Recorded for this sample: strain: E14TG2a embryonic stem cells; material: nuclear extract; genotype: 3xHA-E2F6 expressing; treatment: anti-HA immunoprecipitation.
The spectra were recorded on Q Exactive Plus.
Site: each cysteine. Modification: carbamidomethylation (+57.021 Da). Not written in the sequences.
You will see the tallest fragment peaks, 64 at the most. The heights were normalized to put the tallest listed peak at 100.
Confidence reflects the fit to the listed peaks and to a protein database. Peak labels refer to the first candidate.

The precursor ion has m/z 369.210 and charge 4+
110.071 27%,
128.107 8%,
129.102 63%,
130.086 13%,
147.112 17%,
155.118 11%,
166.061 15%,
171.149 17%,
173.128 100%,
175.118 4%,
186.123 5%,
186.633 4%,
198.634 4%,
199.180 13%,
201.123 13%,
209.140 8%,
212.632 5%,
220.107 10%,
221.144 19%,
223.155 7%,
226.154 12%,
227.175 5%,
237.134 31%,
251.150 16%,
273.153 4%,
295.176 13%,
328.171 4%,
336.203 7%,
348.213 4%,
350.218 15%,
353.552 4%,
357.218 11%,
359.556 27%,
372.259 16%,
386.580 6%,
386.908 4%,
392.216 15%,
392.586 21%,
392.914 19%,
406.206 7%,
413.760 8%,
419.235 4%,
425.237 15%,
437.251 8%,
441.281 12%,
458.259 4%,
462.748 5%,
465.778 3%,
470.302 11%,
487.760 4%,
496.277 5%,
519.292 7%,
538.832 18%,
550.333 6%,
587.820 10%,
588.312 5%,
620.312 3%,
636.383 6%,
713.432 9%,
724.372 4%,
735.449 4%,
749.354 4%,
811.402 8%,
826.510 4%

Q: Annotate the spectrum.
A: 173.128 a2, 129.102 y1-H2O, 237.134 internal-VH, 110.071 immonium H, 221.144 y4-H3PO4++, 538.832 y10-H3PO4++, 147.112 y1, 372.259 y3, 251.150 internal-HL, 425.237 y11+++, 392.216 y10+++, 350.218 internal-VHL, 199.180 internal-LL-CO, 130.086 y1-NH3, 201.123 b2, 441.281 y4-H3PO4, 226.154 internal-PK, 470.302 y9-H3PO4++, 357.218 y7-H3PO4++, 587.820 y10++, 713.432 y7-H3PO4, 209.140 internal-VH-CO, 413.760 y8-H3PO4++, 437.251 b4, 811.402 y7, 519.292 y9++, 223.155 internal-HL-CO, 406.206 y7++, 336.203 internal-VVH, 550.333 b5, 588.312 y10++ 13C, 462.748 y8++, 186.123 internal-GK, 227.175 internal-LL, 273.153 internal-SGK, 419.235 b4-H2O, 458.259 y12+++, 186.633 y3++, 826.510 y8-H3PO4, 724.372 y6

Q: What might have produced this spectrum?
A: TVVHLLSGKS[+79.9663]PKK (confident)